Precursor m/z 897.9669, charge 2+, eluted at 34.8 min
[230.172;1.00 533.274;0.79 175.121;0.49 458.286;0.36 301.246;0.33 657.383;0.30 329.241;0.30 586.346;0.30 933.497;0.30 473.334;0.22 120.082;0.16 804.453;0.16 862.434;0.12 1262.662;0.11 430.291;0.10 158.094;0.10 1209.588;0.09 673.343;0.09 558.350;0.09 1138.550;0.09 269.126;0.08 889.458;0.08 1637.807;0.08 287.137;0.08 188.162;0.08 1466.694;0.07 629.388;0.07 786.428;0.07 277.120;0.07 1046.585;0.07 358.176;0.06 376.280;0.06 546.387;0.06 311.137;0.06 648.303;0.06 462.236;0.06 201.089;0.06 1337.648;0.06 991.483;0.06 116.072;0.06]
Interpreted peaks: 175.121 (y1); 462.236 (y4); 533.274 (y5); 648.303 (y6); 862.434 (y8); 991.483 (y9); 1138.550 (y10); 1209.588 (y11); 1337.648 (y12); 1466.694 (y13); 329.241 (b1); 458.286 (b2); 586.346 (b3); 657.383 (b4); 804.453 (b5); 933.497 (b6); 1046.585 (b7); 1262.662 (b9); 158.094 (y1-NH3); 287.137 (y2-NH3); 358.176 (y3-NH3); 301.246 (a1); 430.291 (a2); 558.350 (a3); 629.388 (a4); 889.458 (precursor-NH3^2+); 201.089 (internal-AE); 277.120 (internal-FE); 120.082 (immonium F); 230.172 (whole tag)
Best match: (+229.16)-VEQAFELTDASAER
Conf.: very high
PTMs: a TMT 6/10/11-plex tag on the N-terminus | Chemical formula: C74[13C]4H124N19[15N]O28 | Mass error: +10.8 ppm | Share of listed intensity explained: 87% | Bond coverage: 11 of 13 | Order not fixed by the main ion series: S11-E13

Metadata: The proteins had been digested by trypsin. Fragmentation by HCD.